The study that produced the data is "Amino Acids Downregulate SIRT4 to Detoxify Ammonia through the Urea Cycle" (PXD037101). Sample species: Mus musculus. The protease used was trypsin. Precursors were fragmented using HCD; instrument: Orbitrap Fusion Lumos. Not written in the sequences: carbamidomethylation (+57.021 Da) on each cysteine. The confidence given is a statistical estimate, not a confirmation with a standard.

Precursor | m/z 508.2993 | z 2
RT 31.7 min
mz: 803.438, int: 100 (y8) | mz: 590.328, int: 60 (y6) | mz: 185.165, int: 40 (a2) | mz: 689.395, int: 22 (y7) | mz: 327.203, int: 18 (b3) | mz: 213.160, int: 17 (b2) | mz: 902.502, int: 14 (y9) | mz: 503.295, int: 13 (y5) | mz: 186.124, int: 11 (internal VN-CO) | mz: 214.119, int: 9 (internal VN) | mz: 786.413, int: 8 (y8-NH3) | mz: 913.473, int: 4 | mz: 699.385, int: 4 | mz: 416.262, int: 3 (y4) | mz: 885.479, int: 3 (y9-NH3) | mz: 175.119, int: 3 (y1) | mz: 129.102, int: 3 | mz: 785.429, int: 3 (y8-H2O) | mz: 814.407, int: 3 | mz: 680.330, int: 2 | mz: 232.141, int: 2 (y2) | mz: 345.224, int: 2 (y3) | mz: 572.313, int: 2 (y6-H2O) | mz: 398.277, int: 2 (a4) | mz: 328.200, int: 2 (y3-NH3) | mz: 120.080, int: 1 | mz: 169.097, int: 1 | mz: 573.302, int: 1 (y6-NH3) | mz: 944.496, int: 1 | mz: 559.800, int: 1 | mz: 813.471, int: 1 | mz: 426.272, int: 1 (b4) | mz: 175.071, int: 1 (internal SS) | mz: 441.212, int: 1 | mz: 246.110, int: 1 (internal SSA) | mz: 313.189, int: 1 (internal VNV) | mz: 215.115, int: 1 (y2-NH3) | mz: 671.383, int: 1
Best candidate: IVNVSSALGR, confident, 99%
PTMs: none
Chemical formula: C43H78N14O14
Theoretical neutral mass: 1014.5822 Da
Intensity explained: 93%
Bonds covered: 9 of 9
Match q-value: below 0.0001
Source protein: 17-beta-hydroxysteroid dehydrogenase type 6 (Hsd17b6, Q9R092)
Location: 159-168
Organism: Mus musculus
Measured neutral mass: 1014.584 Da